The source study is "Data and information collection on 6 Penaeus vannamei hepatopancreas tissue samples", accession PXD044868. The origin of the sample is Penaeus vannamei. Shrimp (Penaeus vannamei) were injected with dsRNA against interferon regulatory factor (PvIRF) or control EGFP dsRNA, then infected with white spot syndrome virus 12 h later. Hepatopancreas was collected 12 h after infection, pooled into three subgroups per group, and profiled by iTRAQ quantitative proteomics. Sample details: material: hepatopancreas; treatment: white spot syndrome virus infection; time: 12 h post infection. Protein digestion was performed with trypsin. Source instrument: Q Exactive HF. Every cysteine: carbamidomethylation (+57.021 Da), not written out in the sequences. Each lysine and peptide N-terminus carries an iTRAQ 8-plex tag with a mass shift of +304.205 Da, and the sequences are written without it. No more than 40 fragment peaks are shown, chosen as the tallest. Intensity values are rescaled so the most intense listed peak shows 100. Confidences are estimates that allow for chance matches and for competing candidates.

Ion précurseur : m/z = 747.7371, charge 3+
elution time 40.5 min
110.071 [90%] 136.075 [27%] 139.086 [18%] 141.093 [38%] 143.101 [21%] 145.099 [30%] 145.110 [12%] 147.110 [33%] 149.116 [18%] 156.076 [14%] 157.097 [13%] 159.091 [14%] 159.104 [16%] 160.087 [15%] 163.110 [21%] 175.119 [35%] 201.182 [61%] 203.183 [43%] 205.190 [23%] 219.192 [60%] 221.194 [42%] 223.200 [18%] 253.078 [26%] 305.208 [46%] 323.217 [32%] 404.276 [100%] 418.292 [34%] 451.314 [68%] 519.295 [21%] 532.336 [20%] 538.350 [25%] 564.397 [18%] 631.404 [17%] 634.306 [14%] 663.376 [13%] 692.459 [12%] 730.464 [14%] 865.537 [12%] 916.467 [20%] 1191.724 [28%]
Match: VDYSFPGDNHLQIK
Est. probability: 0.70
Competing matches: another sequence or form (0.30)
Measured neutral mass: 2240.189 Da
Ion assignments: [(110.071, "imm H"), (136.075, "imm Y"), (404.276, "b1"), (451.314, "y1"), (519.295, "b2"), (564.397, "y2"), (663.376, "y9++"), (692.459, "y3"), (916.467, "b5")]